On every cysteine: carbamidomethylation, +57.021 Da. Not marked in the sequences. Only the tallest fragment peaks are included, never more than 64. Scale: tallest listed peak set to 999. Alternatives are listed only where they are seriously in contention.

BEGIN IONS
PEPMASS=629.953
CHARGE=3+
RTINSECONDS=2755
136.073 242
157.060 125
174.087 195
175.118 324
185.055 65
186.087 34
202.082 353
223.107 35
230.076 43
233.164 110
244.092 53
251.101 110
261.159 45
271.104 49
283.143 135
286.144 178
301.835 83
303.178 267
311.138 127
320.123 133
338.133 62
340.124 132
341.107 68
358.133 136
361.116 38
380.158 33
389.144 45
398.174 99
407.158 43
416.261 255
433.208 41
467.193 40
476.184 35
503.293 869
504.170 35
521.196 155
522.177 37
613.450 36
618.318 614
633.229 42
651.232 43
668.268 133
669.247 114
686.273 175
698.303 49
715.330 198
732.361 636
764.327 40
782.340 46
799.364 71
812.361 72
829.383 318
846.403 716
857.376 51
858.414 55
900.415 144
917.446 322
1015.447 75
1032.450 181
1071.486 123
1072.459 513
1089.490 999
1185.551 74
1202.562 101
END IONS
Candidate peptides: {"NSSSYFLGDANNDSLQR": 0.99}
Mods: none
Calculated monoisotopic mass: 1886.8395 Da
Intensity explained: 86%
Observed mass: 1886.837 Da
Annotation:
m/z 136.073: Imm-Y
m/z 174.087: a(2)
m/z 175.118: y(1)
m/z 185.055: b(2)-NH3
m/z 186.087: internal AN
m/z 202.082: b(2)
m/z 223.107: internal SY-CO
m/z 230.076: internal ND
m/z 233.164: internal FL-CO
m/z 244.092: internal GDA
m/z 251.101: internal SY
m/z 261.159: internal FL
m/z 271.104: b(3)-H2O
m/z 283.143: internal YF-CO
m/z 303.178: y(2)
m/z 311.138: internal YF
m/z 320.123: internal SSY-H2O
m/z 338.133: internal SSY
m/z 358.133: b(4)-H2O
m/z 416.261: y(3)
m/z 433.208: internal FLGD
m/z 503.293: y(4)
m/z 521.196: b(5)-H2O
m/z 522.177: b(5)-NH3
m/z 618.318: y(5)
m/z 668.268: b(6)-H2O
m/z 669.247: b(6)-NH3
m/z 686.273: b(6)
m/z 715.330: y(6)-NH3
m/z 732.361: y(6)
m/z 782.340: b(7)-NH3
m/z 799.364: b(7)
m/z 829.383: y(7)-NH3
m/z 846.403: y(7)
m/z 900.415: y(8)-NH3
m/z 917.446: y(8)
m/z 1015.447: y(9)-NH3
m/z 1071.486: y(10)-H2O
m/z 1072.459: y(10)-NH3
m/z 1089.490: y(10)
m/z 1185.551: y(11)-NH3
m/z 1202.562: y(11)

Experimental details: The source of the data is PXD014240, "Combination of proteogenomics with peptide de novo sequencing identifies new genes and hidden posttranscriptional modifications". Organism(s): Sordaria macrospora. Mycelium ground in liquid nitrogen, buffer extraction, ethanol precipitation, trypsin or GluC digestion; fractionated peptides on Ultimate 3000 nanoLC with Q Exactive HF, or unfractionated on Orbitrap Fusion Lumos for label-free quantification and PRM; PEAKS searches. Sample details: strain: R19027 (wild type); genotype: wild type; genome: PRJNA391581; material: mycelium; time: 7 days; medium: BMM liquid medium; method: trypsin digestion, pH 8. The protein sample was treated with trypsin for digestion.